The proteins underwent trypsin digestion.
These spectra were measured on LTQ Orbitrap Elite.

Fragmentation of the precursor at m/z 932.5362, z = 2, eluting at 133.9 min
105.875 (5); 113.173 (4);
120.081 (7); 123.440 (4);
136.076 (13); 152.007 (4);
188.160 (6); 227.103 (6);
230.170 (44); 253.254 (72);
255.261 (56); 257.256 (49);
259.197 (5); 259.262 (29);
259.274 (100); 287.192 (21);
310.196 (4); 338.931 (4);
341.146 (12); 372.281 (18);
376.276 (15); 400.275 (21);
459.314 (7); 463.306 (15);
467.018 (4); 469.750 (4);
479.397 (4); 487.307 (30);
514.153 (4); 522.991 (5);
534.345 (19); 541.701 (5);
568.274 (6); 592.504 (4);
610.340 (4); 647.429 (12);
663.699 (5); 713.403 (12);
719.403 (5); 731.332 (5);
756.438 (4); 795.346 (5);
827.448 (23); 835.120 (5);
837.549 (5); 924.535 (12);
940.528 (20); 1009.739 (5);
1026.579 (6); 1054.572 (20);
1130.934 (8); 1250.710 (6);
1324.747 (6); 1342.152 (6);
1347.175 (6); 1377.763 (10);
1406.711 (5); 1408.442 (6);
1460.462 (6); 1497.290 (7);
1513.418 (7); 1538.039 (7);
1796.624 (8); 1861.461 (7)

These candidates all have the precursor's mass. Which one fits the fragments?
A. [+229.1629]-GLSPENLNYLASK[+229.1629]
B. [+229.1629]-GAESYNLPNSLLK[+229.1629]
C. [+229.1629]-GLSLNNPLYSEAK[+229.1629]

Candidate A.

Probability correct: 99%
Matched peaks: 230.170 whole tag | 487.307 b3 | 827.448 b6 | 400.275 b2 | 287.192 b1 | 940.528 b7 | 1054.572 b8 | 534.345 y3 | 372.281 a2 | 376.276 y1 | 463.306 y2 | 136.076 immonium Y | 924.535 y6 | 341.146 int(PEN) | 713.403 b5 | 647.429 y4 | 1377.763 y10 | 459.314 a3 | 568.274 int(PENLN) | 1026.579 a8 | 259.197 a1 | 731.332 int(PENLNY)